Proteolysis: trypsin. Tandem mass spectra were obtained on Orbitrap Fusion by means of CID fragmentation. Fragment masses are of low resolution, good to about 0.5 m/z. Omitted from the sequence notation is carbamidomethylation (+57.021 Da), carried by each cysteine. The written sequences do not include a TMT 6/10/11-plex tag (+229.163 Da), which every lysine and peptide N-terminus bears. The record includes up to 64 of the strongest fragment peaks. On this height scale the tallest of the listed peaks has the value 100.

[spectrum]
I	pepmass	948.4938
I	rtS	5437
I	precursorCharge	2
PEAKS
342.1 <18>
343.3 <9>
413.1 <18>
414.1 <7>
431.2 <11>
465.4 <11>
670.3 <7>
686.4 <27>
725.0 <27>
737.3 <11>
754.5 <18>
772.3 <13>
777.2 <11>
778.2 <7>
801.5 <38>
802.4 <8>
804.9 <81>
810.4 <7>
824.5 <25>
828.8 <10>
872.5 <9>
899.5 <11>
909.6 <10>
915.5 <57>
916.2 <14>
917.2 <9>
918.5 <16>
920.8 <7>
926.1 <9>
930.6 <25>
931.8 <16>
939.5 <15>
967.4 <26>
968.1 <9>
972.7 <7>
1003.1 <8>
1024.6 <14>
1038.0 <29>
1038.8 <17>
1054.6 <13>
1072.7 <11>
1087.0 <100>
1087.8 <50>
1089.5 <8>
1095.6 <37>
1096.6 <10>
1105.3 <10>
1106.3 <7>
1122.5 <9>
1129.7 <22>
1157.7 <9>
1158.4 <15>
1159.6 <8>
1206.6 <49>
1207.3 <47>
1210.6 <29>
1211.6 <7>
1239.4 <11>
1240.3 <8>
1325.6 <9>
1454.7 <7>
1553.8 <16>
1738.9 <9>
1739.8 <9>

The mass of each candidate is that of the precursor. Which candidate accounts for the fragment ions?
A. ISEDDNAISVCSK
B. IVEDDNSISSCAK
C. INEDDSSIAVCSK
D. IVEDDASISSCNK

Final answer: D, IVEDDASISSCNK. Compare the matched b and y ions: 4 for A, 10 for B, 3 for C and 15 for D.

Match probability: 99%
Annotation:
* 737.3 = y4
* 824.5 = y5
* 1024.6 = y7
* 1095.6 = y8
* 1210.6 = y9
* 1325.6 = y10
* 1454.7 = y11
* 1553.8 = y12
* 343.3 = b1
* 686.4 = b4
* 801.5 = b5
* 872.5 = b6
* 1072.7 = b8
* 1159.6 = b9
* 1054.6 = b8-18
* 939.5 = precursor-18(2+)
* 802.4 = b5 iso1
* 1096.6 = y8 iso1
* 1211.6 = y9 iso1